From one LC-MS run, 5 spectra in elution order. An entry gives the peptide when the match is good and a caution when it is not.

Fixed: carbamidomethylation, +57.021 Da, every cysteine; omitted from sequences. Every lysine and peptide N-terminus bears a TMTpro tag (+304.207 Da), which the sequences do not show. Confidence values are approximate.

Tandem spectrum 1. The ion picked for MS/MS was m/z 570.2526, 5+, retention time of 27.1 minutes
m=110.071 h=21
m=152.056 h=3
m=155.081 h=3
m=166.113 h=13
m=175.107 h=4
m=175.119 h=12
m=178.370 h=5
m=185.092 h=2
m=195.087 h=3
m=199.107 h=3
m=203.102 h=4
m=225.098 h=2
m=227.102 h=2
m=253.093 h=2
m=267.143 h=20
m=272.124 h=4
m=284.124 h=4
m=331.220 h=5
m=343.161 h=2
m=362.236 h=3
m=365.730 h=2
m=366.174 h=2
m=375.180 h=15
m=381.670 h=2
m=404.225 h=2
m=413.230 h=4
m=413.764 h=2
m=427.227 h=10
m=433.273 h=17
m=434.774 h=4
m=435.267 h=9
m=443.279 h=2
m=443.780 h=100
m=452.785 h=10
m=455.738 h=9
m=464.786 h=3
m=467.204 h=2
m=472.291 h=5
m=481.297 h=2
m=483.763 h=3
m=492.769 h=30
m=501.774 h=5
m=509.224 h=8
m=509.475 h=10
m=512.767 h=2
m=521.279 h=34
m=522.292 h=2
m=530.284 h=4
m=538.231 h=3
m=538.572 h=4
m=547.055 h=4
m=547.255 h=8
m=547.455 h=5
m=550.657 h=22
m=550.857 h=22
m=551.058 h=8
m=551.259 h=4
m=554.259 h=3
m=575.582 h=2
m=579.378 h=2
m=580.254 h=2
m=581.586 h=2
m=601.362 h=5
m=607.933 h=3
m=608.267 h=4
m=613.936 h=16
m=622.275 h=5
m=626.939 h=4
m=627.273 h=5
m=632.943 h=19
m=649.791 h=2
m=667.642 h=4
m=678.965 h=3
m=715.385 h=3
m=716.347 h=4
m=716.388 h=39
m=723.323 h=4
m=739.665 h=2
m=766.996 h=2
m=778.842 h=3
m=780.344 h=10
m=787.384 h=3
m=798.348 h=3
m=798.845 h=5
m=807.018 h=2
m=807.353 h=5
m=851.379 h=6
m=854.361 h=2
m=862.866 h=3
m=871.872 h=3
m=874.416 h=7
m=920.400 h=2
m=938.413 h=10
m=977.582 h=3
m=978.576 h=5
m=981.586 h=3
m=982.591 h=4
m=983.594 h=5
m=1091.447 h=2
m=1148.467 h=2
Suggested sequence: GAPADHGPEGSGGERHS(ph)DTDSDRR
Match probability: 70%
Alternatives: GAPADHGPEGSGGERHSDT(ph)DSDRR (prob. 15%); GAPADHGPEGS(ph)GGERHSDTDSDRR (prob. 10%)
Peak identities, assuming the first: immonium H 110.071, y2²⁺ 166.113, y1 175.119, y4²⁺ 267.143, int. PAD 284.124, y2 331.220, b1 362.236, y6-H2O²⁺ 366.174, y6²⁺ 375.180, b6²⁺ 427.227, b2 433.273, b7²⁺ 455.738, y8-H3PO4²⁺ 467.204, precursor-H3PO4⁵⁺ 550.657, precursor-H3PO4⁵⁺ iso1 550.857, precursor-H3PO4⁵⁺ iso2 551.058, precursor-H3PO4⁵⁺ iso3 551.259, b4 601.362, b5 716.388, y14-H3PO4²⁺ 778.842, y15-H3PO4²⁺ 807.353, y16-H3PO4²⁺ 871.872, y17-H3PO4²⁺ 920.400

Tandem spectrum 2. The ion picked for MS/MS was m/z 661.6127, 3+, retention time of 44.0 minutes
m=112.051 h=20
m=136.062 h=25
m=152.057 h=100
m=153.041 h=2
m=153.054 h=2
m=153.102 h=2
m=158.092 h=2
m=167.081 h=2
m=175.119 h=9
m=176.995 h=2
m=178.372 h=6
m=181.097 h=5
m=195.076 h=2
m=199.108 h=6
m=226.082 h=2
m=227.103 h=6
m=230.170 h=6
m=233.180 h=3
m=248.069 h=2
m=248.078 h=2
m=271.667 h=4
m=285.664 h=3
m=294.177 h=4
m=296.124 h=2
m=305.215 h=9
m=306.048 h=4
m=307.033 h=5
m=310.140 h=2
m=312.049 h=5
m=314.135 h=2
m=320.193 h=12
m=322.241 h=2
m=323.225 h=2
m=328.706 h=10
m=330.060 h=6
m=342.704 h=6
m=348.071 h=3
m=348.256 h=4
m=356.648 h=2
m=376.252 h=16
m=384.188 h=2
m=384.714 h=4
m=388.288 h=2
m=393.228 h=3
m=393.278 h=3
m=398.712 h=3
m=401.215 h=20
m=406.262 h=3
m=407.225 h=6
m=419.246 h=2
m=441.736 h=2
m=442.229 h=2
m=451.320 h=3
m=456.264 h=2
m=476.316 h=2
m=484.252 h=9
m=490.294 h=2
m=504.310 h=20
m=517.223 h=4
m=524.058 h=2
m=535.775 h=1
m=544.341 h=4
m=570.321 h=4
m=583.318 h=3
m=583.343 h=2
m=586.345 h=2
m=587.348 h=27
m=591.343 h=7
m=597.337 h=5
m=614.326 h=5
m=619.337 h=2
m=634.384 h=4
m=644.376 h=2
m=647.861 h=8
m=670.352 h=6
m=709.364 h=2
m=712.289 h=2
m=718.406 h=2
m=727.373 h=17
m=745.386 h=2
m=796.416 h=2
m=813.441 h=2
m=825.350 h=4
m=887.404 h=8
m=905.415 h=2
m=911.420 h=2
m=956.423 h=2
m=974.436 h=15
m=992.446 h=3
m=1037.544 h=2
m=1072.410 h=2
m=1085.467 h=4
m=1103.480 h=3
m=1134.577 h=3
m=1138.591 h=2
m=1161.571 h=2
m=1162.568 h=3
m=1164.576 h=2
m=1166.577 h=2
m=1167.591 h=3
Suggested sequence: AQT(ph)PESCGSVT(ph)PER
Match probability: 98%
Peak identities: y1-NH3 158.092, y1 175.119, int. PES-H2O 296.124, cleaved tag 305.215, int. PES 314.135, a1 348.256, b1 376.252, y3-NH3 384.188, y3 401.215, a2 476.316, y4-H3PO4 484.252, b2 504.310, y5-H3PO4 583.318, b3-H3PO4 587.348, y6-H3PO4 670.352, y7-H3PO4 727.373, b5-H3PO4 813.441, y7 825.350, y8-H3PO4 887.404, b5 911.420, y9-H3PO4 974.436, y9 1072.410, y10-H3PO4 1103.480

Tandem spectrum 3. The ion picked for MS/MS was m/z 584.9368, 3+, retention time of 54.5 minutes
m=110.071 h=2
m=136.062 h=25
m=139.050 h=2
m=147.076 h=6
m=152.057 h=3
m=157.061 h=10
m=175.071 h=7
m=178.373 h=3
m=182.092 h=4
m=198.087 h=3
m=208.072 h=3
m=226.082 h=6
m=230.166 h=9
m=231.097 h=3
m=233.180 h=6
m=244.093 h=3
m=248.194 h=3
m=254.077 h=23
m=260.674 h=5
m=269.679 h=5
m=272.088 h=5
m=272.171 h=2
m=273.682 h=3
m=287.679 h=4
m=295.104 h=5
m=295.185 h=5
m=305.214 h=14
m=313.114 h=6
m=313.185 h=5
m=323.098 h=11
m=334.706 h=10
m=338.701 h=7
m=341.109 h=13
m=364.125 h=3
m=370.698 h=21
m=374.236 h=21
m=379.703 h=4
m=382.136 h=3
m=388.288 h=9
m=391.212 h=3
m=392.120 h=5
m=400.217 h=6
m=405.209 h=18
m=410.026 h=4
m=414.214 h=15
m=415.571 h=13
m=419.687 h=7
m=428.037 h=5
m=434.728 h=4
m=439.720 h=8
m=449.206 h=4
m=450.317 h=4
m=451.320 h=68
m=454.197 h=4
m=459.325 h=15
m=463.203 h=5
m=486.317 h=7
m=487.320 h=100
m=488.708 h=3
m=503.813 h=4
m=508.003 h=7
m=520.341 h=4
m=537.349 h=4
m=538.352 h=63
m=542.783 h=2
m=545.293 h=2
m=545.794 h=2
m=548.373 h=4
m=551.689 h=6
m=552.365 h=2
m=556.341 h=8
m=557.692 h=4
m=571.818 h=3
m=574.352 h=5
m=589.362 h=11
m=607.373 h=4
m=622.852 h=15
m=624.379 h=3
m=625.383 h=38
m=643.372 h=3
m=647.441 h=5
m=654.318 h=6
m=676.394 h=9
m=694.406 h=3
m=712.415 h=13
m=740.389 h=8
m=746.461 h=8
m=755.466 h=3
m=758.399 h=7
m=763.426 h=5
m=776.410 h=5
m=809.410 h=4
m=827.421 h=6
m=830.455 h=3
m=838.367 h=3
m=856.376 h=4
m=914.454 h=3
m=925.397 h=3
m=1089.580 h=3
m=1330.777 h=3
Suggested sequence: S(ph)ISSDS(ph)SSSK
Match probability: 80%
Alternatives: S(ph)ISS(ph)DSSSSK (prob. 15%)
Peak identities, assuming the first: y2-H2O²⁺ 260.674, y2²⁺ 269.679, cleaved tag 305.214, y1 451.320, b2-H3PO4 487.320, y2-H2O 520.341, y2 538.352, b3-H3PO4 574.352, y3-H2O 607.373, y3 625.383, b3-H2O 654.318, y4-H2O 694.406, y4 712.415, b5-H3PO4 776.410, b5-H2O 856.376

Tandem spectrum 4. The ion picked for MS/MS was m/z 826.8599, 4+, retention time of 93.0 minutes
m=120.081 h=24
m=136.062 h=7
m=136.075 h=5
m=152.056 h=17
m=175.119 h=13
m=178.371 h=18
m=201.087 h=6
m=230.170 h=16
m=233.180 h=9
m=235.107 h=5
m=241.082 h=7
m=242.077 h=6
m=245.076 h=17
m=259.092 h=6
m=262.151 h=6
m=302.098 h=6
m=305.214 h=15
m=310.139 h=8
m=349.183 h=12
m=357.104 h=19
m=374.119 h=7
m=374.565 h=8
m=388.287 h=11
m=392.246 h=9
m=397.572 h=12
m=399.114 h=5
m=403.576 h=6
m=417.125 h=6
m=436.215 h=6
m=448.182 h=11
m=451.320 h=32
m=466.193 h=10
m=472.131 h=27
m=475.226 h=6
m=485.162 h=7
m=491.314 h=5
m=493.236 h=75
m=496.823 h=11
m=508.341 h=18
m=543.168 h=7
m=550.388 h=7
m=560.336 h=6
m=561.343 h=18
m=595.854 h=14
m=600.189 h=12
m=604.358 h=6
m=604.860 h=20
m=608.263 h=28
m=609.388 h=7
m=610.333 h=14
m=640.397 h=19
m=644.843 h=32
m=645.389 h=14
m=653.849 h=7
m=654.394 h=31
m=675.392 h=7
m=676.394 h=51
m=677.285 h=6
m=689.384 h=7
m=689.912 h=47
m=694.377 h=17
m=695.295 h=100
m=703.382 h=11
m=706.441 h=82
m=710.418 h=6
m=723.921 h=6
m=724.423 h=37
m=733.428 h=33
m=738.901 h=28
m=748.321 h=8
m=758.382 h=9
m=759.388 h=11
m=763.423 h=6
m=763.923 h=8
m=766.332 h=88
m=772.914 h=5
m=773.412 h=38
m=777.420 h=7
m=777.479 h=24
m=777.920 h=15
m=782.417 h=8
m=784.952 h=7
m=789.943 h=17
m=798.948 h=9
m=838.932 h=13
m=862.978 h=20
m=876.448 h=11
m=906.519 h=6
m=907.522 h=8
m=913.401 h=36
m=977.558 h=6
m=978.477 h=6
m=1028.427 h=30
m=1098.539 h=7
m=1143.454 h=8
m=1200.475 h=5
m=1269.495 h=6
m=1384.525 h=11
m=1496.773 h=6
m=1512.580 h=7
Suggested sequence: SVS(ph)KESVASMGADS(ph)GDDFASDGSSSR
Match probability: 98%
Peak identities: immonium F 120.081, y1 175.119, y2 262.151, cleaved tag 305.214, y3 349.183, b1 392.246, y4 436.215, y5-H2O 475.226, b2 491.314, y5 493.236, b4-H3PO4²⁺ 496.823, b3-H3PO4 560.336, b5-H3PO4²⁺ 561.343, b6-H3PO4²⁺ 604.860, y6 608.263, b5²⁺ 610.333, b6-H2O²⁺ 644.843, b6²⁺ 653.849, b7-H3PO4²⁺ 654.394, y7-H2O 677.285, b8-H3PO4²⁺ 689.912, b7-H2O²⁺ 694.377, y7 695.295, b7²⁺ 703.382, b9-H3PO4²⁺ 733.428, b8²⁺ 738.901, y8-H2O 748.321, y8 766.332, b9-H2O²⁺ 773.412, b9²⁺ 782.417, b10-H3PO4²⁺ 798.948, b10-H2O²⁺ 838.932, b12-H3PO4²⁺ 862.978, b11²⁺ 876.448, y9 913.401, y10 1028.427, y11 1143.454, y12 1200.475, y13-H3PO4 1269.495, y14-H3PO4 1384.525, y16-H3PO4 1512.580

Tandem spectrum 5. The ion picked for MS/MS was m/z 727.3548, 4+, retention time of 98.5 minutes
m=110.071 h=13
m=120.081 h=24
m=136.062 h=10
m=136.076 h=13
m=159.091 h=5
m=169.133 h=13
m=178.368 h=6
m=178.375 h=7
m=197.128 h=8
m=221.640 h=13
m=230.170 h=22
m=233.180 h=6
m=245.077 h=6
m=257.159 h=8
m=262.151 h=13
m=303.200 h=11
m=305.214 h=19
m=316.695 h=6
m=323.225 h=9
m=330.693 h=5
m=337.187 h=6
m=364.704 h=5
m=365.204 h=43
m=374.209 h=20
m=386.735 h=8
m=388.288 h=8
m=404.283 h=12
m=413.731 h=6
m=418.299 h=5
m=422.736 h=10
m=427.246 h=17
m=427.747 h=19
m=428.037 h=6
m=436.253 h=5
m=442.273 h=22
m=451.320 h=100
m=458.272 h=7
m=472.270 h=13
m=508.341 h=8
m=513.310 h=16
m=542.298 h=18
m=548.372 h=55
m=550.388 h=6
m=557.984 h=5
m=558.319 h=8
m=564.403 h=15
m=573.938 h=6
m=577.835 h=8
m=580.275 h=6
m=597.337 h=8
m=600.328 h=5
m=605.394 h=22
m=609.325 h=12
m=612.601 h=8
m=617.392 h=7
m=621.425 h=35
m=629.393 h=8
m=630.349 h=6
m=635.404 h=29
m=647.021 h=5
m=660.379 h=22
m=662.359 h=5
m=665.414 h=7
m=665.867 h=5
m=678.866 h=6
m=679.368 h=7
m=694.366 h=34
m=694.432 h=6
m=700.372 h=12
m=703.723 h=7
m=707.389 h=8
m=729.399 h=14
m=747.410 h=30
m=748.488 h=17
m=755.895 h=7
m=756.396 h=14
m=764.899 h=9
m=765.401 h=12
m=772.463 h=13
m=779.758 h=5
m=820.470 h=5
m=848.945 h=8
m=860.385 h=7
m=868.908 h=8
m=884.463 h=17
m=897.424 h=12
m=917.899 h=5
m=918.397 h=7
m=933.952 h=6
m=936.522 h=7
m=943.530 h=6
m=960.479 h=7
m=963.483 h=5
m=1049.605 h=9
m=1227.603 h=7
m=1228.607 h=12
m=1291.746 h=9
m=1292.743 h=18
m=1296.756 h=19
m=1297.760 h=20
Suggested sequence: HAFSPVAS(ph)VES(ph)ASGETLHSPK
Match probability: 95%
Peak identities: immonium H 110.071, immonium F 120.081, int. PV-CO 169.133, int. PV 197.128, b1²⁺ 221.640, b2²⁺ 257.159, cleaved tag 305.214, b3²⁺ 330.693, b4-H2O²⁺ 365.204, b4²⁺ 374.209, y4²⁺ 386.735, b5-H2O²⁺ 413.731, b5²⁺ 422.736, b1 442.273, y1 451.320, b6²⁺ 472.270, b2 513.310, b8-H3PO4²⁺ 542.298, y2 548.372, y7²⁺ 558.319, y3-H2O 617.392, y9²⁺ 630.349, y3 635.404, b3 660.379, y10²⁺ 665.867, y11-H3PO4²⁺ 700.372, b4-H2O 729.399, b4 747.410, y12-H3PO4²⁺ 764.899, y12-H3PO4²⁺ iso1 765.401, y4 772.463, b6 943.530

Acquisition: Sample: Mus musculus. Mouse pancreas tissue from a KRAS G12D PanIN model was analysed to study the role of BCKDK and BCKDH complex loss in pancreatic neoplasia. Phosphopeptides were enriched and quantified with TMT 16-plex labelling. Protease used: trypsin. The instrument was Orbitrap Fusion Lumos, and the fragmentation method was HCD.